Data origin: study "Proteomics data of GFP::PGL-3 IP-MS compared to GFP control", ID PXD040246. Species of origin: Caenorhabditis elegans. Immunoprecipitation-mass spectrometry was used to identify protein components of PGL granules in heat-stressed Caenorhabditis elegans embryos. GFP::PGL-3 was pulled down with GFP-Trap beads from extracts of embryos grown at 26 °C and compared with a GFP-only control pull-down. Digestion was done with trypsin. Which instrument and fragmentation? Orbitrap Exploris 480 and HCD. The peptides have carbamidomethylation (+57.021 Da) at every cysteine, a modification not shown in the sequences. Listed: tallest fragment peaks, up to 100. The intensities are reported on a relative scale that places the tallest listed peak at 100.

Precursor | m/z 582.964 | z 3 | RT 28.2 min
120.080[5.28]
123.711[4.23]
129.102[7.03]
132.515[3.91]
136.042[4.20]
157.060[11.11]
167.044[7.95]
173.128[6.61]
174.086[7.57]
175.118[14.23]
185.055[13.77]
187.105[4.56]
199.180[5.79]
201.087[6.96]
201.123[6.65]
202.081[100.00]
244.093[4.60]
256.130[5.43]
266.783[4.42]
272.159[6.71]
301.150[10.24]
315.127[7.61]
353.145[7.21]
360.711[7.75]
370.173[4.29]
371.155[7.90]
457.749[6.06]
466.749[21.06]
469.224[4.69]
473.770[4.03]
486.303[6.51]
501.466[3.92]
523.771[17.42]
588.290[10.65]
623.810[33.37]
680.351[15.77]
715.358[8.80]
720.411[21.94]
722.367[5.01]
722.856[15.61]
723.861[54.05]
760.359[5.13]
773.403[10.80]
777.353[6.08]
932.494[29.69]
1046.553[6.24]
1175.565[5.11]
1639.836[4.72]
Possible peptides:
  SNVSLAENPDHPPTLR 0.99
Modified residues: none
Monoisotopic mass: 1745.8697 Da
Intensity explained: 79%
Backbone bonds with an ion: 10 of 15
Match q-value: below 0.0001
Protein: Suppressor of Ty 6 homolog (emb-5, P34703)
Residues: 865-880
Species: Caenorhabditis elegans
Observed mass: 1745.870 Da
Ions assigned:
173.128,int SL-CO
174.086,a2
175.118,y1
185.055,b2-NH3
187.105,int VS
201.087,int AE
201.123,int SL
202.081,b2
244.093,int EN
272.159,int SLA
301.150,b3
315.127,int AEN
360.711,y6++
370.173,b4-H2O
371.155,b4-NH3
457.749,y8-H2O++
466.749,y8++
486.303,y4
523.771,y9++
588.290,y10++
623.810,y11++
680.351,y12++
715.358,y13-NH3++
720.411,y6
723.861,y13++
773.403,y14++
932.494,y8
1175.565,y10